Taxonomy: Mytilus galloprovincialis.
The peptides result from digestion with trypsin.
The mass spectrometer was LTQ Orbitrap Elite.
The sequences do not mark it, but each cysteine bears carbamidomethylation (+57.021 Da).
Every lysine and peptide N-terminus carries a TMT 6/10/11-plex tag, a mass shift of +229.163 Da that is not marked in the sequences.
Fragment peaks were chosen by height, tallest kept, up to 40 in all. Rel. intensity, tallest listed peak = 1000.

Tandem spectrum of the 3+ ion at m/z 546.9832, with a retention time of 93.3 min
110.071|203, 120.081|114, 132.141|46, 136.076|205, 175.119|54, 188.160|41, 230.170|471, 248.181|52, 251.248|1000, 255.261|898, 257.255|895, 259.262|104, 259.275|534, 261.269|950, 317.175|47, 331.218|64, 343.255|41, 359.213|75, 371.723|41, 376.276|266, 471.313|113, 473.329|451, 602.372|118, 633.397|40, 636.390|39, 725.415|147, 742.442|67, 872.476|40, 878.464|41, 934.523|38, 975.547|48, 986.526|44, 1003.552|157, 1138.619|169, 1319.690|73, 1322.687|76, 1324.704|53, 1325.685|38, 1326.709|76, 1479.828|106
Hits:
  LRQDFNYPK | almost certain, 98%
Modifications: only the fixed ones; Calculated monoisotopic mass: 1637.9295 Da; Share of listed intensity explained: 26%; Bond coverage: 5 of 8; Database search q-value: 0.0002; From protein: Kynureninase (KYNU, A0A8B6D2X9); Position in protein: 49-57; Precursor neutral mass: 1637.928 Da; Residues the ladder does not order: R2-D4, F5-N6
Peaks accounted for:
110.071|203 = unknown, 120.081|114 = imm(F), 132.141|46 = unknown, 136.076|205 = imm(Y), 175.119|54 = unknown, 188.160|41 = unknown, 230.170|471 = intact tag, 248.181|52 = unknown, 251.248|1000 = unknown, 255.261|898 = unknown, 257.255|895 = unknown, 259.262|104 = unknown, 259.275|534 = unknown, 261.269|950 = unknown, 317.175|47 = unknown, 331.218|64 = unknown, 343.255|41 = b1, 359.213|75 = unknown, 371.723|41 = b4^2, 376.276|266 = y1, 471.313|113 = unknown, 473.329|451 = y2, 602.372|118 = unknown, 633.397|40 = unknown, 636.390|39 = y3, 725.415|147 = b4-NH3, 742.442|67 = b4, 872.476|40 = b5-NH3, 878.464|41 = unknown, 934.523|38 = unknown, 975.547|48 = unknown, 986.526|44 = b6-NH3, 1003.552|157 = b6, 1138.619|169 = unknown, 1319.690|73 = unknown, 1322.687|76 = unknown, 1324.704|53 = unknown, 1325.685|38 = unknown, 1326.709|76 = unknown, 1479.828|106 = unknown